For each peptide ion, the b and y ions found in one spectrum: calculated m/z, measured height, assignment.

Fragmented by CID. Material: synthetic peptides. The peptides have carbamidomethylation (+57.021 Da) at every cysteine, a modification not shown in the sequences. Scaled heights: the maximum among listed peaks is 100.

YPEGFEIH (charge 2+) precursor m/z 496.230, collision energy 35
156.077  8 = y1
261.123  11 = b2
269.161  13 = y2
390.166  9 = b3
398.203  3 = y3
414.698  100 = y7++
447.187  3 = b4
545.272  4 = y4
594.256  1 = b5
602.293  18 = y5
723.298  9 = b6
731.336  25 = y6
828.389  10 = y7
836.383  8 = b7

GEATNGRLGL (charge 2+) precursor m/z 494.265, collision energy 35
187.071  34 = b2
189.123  15 = y2
258.108  24 = b3
302.207  24 = y3
315.190  5 = y6++
359.156  29 = b4
365.714  7 = y7++
400.206  5 = b8++
401.233  100 = y8++
428.717  37 = b9++
458.309  12 = y4
465.754  22 = y9++
473.199  22 = b5
515.330  63 = y5
629.373  71 = y6
686.322  34 = b7
730.421  63 = y7
799.406  29 = b8
801.458  44 = y8
856.427  12 = b9

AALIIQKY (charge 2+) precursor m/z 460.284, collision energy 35
143.081  5 = b2
182.081  60 = y1
256.166  36 = b3
310.176  22 = y2
369.250  90 = b4
389.247  31 = y6++
424.766  1 = y7++
438.235  44 = y3
482.334  28 = b5
551.319  99 = y4
610.392  26 = b6
664.403  46 = y5
738.487  100 = b7
777.487  33 = y6
848.524  1 = y7

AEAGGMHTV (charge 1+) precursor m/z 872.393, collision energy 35
356.193  18 = y3
487.233  3 = y4
517.208  4 = b6
544.255  5 = y5
601.276  16 = y6
654.266  100 = b7
672.313  55 = y7
755.314  92 = b8
801.356  2 = y8

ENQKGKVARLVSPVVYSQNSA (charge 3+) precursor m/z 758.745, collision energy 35
291.130  3 = y3
343.185  1 = b6++
419.188  2 = y4
500.246  1 = b4
506.221  9 = y5
557.268  1 = b5
562.830  3 = b10++
612.365  19 = b11++
655.881  23 = b12++
669.284  19 = y6
685.363  6 = b6
704.407  4 = b13++
710.383  6 = y13++
745.902  2 = y14++
768.352  3 = y7
784.431  2 = b7
795.436  5 = y15++
803.475  100 = b15++
855.468  2 = b8
867.421  2 = y8
885.007  97 = b16++
887.994  6 = y17++
928.523  27 = b17++
952.042  3 = y18++
964.473  5 = y9
992.552  64 = b18++
1011.569  3 = b9
1016.071  1 = y19++
1049.574  23 = b19++
1051.505  7 = y10
1223.722  1 = b11